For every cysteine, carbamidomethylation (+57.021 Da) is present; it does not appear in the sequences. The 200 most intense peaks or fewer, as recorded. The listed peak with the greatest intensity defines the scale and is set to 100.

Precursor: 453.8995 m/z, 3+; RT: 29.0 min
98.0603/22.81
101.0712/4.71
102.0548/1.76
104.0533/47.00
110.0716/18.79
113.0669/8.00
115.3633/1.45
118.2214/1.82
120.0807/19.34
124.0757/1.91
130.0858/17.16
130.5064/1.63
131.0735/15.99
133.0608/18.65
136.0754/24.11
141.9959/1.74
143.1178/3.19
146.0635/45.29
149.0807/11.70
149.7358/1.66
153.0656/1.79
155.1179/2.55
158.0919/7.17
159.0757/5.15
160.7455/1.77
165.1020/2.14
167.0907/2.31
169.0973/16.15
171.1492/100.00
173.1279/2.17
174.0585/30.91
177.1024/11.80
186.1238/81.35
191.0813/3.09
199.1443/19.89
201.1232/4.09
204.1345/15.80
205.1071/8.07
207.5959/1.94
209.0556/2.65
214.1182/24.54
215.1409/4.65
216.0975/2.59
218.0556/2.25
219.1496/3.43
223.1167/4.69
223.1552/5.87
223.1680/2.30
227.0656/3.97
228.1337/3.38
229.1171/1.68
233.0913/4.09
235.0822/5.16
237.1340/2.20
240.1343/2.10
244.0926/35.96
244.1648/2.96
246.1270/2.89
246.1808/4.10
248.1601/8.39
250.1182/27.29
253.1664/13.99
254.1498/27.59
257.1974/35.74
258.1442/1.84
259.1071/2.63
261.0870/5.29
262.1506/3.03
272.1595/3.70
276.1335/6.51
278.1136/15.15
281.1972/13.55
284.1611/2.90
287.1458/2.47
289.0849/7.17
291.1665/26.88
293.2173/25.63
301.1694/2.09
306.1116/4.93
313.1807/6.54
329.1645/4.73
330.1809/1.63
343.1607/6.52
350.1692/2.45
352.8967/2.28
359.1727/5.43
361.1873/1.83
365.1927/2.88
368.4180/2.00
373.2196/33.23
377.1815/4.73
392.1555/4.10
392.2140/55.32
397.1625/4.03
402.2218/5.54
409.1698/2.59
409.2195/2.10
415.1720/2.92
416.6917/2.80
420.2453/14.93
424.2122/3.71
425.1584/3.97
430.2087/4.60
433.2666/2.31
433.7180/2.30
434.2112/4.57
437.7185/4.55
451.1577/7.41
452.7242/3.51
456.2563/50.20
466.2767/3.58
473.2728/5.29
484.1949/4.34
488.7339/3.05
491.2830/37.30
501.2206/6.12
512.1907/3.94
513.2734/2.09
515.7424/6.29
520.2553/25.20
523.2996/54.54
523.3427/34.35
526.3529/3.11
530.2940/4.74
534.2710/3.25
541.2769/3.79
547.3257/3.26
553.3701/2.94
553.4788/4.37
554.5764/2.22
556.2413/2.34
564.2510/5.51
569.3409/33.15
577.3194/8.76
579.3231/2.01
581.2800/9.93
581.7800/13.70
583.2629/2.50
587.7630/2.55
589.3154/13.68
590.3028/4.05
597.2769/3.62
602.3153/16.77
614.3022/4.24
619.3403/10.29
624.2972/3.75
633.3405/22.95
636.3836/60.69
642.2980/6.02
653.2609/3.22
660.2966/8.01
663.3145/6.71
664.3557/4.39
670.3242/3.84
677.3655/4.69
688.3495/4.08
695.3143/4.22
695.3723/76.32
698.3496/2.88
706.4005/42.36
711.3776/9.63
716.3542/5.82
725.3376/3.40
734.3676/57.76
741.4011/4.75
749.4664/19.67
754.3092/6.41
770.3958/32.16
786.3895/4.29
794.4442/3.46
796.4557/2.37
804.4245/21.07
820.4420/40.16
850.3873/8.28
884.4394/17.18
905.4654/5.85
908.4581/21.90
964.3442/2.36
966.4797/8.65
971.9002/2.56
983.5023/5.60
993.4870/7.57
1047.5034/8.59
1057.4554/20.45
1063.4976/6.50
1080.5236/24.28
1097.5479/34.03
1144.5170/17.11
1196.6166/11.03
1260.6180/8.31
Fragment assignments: y3 373.2196; y4 520.2553; y5 633.3405; y6 770.3958; y7 884.4394; y8 1047.5034; y9^2 581.2800; y10 1260.6180; b2 199.1443; y1-NH3 158.0919; y4-CH4SO 456.2563; y5-CH4SO 569.3409; y6-CH4SO 706.4005; y7-CH4SO 820.4420; y7-H2O^2 433.7180; y7-NH3^2 434.2112; y8-CH4SO 983.5023; y8-NH3^2 515.7424; y9-CH4SO 1097.5479; y9-NH3 1144.5170; y10-CH4SO 1196.6166; a2 171.1492; int. NHI 365.1927; int. VNY 377.1815; int. NYN 392.1555; int. YNH 415.1720; immonium M 104.0533; immonium H 110.0716; immonium Y 136.0754; y9^2+i 581.7800
Proposed sequence: VVNYNHIM(+15.99)PTR, high
Modifications: oxidation on M8
Elemental formula: C59H94N18O17S
Mass error: +0.1 ppm
Bonds covered: 8 of 10
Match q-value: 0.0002
Residues the ladder does not order: P9-R11

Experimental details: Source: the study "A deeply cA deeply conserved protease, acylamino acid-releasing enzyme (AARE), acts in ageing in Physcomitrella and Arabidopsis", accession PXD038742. The sample: organism: Physcomitrella patens. Protease used: trypsin. Instrument: Q Exactive.